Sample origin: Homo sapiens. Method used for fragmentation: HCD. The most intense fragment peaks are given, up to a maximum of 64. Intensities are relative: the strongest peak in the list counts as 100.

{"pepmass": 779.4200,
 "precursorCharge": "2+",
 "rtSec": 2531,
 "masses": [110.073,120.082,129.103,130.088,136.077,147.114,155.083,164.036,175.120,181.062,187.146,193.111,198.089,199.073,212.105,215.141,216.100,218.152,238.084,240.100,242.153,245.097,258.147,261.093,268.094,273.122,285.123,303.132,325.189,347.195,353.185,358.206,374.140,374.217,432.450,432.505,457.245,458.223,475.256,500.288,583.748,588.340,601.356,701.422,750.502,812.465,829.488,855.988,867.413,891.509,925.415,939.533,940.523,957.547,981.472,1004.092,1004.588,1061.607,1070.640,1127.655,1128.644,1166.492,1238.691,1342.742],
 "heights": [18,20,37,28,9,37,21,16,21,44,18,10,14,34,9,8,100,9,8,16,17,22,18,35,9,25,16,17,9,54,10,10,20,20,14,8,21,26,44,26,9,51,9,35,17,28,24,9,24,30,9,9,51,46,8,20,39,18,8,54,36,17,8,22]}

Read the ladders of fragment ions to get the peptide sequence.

Precursor at m/z 779.4200 and 2+, hence neutral mass 1556.825 Da.

Reading from the C-terminal end, the y series starts at water plus a proton (19.018):
y1 147.114: +128.096 = K
y3 347.195: +200.081 = a gap (could be A + E, in either order)
y4 475.256: +128.061 = Q
y5 588.340: +113.084 = L/I
y6 701.422: +113.082 = L/I
y7 829.488: +128.066 = Q
y8 957.547: +128.059 = Q
y9 1070.640: +113.093 = L/I
y10 1127.655: +57.015 = G
y12 1342.742: +215.087 = a gap (could be N + T, or Q + S, in either order)
MH+ - last y ion: 215.09 = a gap (could be N + T, or Q + S, in either order)

We read the b series from the N-terminus, starting from a proton (1.007):
b2 216.100: +215.093 = a gap (could be N + T, or Q + S, in either order)
b3 303.132: +87.032 = S

Across the two ladders, b 303.132 to the complement of y 1127.655: 128.05 = Q

Reading, N- to C-terminus: {215.093}SQGLQQLLQ{200.081}K (unresolved stretches are given as masses). Mass does not tell L from I, so L stands for either.

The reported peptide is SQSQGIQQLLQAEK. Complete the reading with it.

215.093: SQ, 215.091 by calculation
200.081: AE, 200.080 by calculation
Peptide mass: 1556.816 Da (calculated).

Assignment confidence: 0.99
Peak identities:
| m/z | ion |
|---|---|
| 129.103 | y(1)-H2O |
| 130.088 | y(1)-NH3 |
| 147.114 | y(1) |
| 198.089 | b(2)-H2O |
| 199.073 | b(2)-NH3 |
| 216.100 | b(2) |
| 242.153 | internal IQ |
| 258.147 | y(2)-H2O |
| 273.122 | internal SQG |
| 285.123 | b(3)-H2O |
| 303.132 | b(3) |
| 347.195 | y(3) |
| 457.245 | y(4)-H2O |
| 458.223 | y(4)-NH3 |
| 475.256 | y(4) |
| 588.340 | y(5) |
| 701.422 | y(6) |
| 812.465 | y(7)-NH3 |
| 829.488 | y(7) |
| 939.533 | y(8)-H2O |
| 940.523 | y(8)-NH3 |
| 957.547 | y(8) |
| 1070.640 | y(9) |
| 1127.655 | y(10) |
| 1238.691 | y(11)-NH3 |
| 1342.742 | y(12) |